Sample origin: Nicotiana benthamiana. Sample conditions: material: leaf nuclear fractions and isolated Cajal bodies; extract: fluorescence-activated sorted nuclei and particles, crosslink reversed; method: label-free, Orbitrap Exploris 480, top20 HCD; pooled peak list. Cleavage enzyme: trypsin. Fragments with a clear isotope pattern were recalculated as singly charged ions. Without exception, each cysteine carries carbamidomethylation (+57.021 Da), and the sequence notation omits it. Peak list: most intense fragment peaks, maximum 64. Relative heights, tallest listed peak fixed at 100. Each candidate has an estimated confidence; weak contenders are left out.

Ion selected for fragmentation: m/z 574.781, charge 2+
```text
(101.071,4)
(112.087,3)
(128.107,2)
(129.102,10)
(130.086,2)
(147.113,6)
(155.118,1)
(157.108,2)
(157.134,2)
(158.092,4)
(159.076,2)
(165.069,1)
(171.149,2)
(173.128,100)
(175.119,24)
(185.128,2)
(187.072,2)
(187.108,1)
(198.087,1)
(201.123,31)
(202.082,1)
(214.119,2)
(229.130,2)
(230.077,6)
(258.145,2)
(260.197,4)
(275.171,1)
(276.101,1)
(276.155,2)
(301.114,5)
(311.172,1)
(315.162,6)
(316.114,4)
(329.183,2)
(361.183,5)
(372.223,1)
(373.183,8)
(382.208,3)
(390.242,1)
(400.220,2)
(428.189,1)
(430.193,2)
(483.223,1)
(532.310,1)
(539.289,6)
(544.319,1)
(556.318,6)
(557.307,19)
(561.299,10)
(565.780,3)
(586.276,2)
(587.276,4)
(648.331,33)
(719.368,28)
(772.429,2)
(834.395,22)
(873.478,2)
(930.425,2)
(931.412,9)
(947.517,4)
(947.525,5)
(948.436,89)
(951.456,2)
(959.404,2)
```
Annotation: a2 at 173.128, y9 at 948.436, y6 at 648.331, b2 at 201.123, y7 at 719.368, y1 at 175.119, y8 at 834.395, y5 at 561.299, y9-NH3 at 931.412, internal-ND at 230.077, y3 at 361.183, internal-NDA at 301.114, y1-NH3 at 158.092, immonium R-NH3 at 112.087, parent-H2O++ at 565.780, b4 at 430.193, internal-IA at 185.128, internal-VN at 214.119, internal-IA-CO at 157.134, internal-DA at 187.072, y9-H2O at 930.425, y1-H2O at 157.108, internal-AS at 159.076, internal-ND-CO at 202.082, b5-H2O at 483.223
Proposed peptide: TVNDASSIADR
How sure: 99%
Mods: none; Calculated mass: 1147.5469 Da; Backbone bonds with an ion: 7 of 10; Neutral mass: 1147.547 Da; Order not fixed by the main ion series: T1-V2, S7-I8, A9-D10